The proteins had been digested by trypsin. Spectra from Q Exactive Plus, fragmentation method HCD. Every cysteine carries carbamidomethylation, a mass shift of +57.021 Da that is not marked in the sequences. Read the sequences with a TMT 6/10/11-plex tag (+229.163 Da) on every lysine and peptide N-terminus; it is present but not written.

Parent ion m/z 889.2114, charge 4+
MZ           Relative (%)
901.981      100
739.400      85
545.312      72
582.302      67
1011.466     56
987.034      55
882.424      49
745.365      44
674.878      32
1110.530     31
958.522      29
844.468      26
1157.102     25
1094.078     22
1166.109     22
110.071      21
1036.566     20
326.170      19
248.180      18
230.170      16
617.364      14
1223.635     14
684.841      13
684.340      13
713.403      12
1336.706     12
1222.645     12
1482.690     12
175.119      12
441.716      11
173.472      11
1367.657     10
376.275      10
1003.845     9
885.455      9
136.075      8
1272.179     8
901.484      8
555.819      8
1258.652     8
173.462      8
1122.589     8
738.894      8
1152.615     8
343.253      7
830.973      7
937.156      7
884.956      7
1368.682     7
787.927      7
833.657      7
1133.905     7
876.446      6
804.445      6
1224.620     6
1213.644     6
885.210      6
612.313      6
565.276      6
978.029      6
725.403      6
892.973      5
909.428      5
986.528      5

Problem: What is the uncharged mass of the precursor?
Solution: 3552.816 Da, i.e. (m/z − 1.00728) × 4.

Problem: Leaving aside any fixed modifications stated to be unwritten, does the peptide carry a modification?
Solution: None.

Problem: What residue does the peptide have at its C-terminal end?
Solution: Arginine (R).

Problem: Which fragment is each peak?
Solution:
175.119: y(1)+
582.302: y(4)+
745.365: y(5)+
882.424: y(6)+
441.716: y(6)++
1011.466: y(7)+
1110.530: y(8)+
612.313: y(9)++
684.340: y(11)++
1482.690: y(12)+
876.446: y(15)++
1003.845: y(24)+++
343.253: b(1)+
545.312: b(3)+
713.403: b(5)+
617.364: b(7)++
674.878: b(8)++
739.400: b(9)++
787.927: b(10)++
844.468: b(11)++
901.981: b(12)++
958.522: b(13)++
987.034: b(14)++
1036.566: b(15)++
1094.078: b(16)++
1122.589: b(17)++
1166.109: b(18)++
1222.645: b(19)++
1272.179: b(20)++
1336.706: b(21)++
937.156: b(22)+++
565.276: y(4)-NH3+
892.973: b(12)-H2O++
978.029: b(14)-H2O++
1157.102: b(18)-H2O++
1213.644: b(19)-H2O++
884.956: prec-NH3++++
326.170: int PID
804.445: int PAYKD
110.071: imm. H
136.075: imm. Y
230.170: intact tag
684.841: y(11)++ isotope
885.210: prec-NH3++++ isotope
885.455: prec-NH3++++ 2nd isotope

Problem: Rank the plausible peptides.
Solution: LSDPAYKDEPIDIGVDGSLVEHYPYFR
Confidence: high

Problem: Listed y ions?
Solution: y1, y4, y5, y6, y7, y8, y9, y11, y12, y15 and y24.

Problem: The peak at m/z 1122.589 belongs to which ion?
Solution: For m/z 1122.589, the assignment is b(17)++: the first 17 residues (LSDPAYKDEPIDIGVDG), charge 2+.

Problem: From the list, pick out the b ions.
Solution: b1, b3, b5, b7, b8, b9, b10, b11, b12, b13, b14, b15, b16, b17, b18, b19, b20, b21 and b22.

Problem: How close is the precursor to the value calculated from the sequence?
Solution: theoretical_mz=889.2118; error=-0.5 ppm.